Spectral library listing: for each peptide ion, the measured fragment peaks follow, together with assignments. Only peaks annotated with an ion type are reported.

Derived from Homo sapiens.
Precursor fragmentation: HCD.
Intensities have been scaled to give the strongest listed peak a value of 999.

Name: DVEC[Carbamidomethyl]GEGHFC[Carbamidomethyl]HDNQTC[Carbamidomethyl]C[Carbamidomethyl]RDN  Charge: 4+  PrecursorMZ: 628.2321
1067.4065 31 y8
1003.8715 71 y16++
995.3525 23 y16-NH3++
953.3466 24 y7
910.8439 40 y14++
882.3184 20 y13++
825.3006 81 y6
813.8010 36 y12++
765.9388 106 y18+++
740.2570 22 y11++
724.2524 95 y5
722.9241 83 y17+++
722.2487 23 b12++
707.2213 19 y5-NH3
669.5820 36 y16+++
660.2445 23 y10++
564.2215 38 y4
344.1458 26 b3
290.0805 28 internal EC[Carbamidomethyl]
272.0708 42 internal EC[Carbamidomethyl]-H2O
215.1031 211 b2
187.1080 999 a2
187.0720 26 internal GE
133.0434 28 C(cam) immonium
110.0720 45 H immonium
102.0556 46 E immonium
Posterior probability: 99%